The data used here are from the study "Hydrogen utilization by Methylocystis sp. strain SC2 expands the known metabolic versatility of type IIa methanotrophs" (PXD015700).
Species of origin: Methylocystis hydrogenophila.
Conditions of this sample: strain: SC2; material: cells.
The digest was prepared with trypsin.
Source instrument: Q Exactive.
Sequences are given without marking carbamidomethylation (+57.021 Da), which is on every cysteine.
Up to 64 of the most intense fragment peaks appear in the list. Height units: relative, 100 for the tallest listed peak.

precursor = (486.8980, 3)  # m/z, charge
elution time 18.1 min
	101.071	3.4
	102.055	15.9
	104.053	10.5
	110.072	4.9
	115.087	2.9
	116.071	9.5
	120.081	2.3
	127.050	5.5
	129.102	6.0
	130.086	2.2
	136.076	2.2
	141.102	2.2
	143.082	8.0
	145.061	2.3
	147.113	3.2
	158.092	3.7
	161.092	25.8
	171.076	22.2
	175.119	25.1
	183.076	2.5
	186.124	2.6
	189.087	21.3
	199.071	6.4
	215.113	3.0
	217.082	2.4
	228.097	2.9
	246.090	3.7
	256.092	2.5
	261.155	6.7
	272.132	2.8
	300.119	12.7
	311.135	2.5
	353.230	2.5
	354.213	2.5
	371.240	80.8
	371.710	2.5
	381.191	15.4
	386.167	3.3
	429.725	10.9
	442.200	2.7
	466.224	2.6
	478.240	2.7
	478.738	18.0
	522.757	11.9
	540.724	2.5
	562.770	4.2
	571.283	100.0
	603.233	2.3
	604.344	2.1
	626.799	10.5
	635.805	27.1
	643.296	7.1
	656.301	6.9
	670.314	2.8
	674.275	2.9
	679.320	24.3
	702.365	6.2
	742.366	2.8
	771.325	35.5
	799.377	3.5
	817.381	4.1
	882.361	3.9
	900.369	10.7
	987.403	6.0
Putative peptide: TSEPADRTDDPVR
How sure: 0.99
Other contenders: -
Modifications: none; Elemental formula: C58H95N19O25; Error: -1.7 ppm; Intensity explained: 67%; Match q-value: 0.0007; Neutral mass: 1457.672 Da; Residues the ladder does not order: A5-D6, R7-D10, P11-V12
Fragment annotation: 102.055 -> Imm-E, 158.092 -> y1-NH3, 161.092 -> a2, 171.076 -> b2-H2O, 175.119 -> y1, 186.124 -> y3++, 189.087 -> b2, 199.071 -> internal SE-H2O, 217.082 -> internal SE, 300.119 -> b3-H2O, 353.230 -> y3-H2O, 354.213 -> y3-NH3, 371.240 -> y3, 381.191 -> y10+++, 429.725 -> y7++, 522.757 -> y9++, 562.770 -> y10-NH3++, 571.283 -> y10++, 626.799 -> y11-H2O++, 635.805 -> y11++, 656.301 -> internal PADRTD, 670.314 -> y12-H2O++, 679.320 -> y12++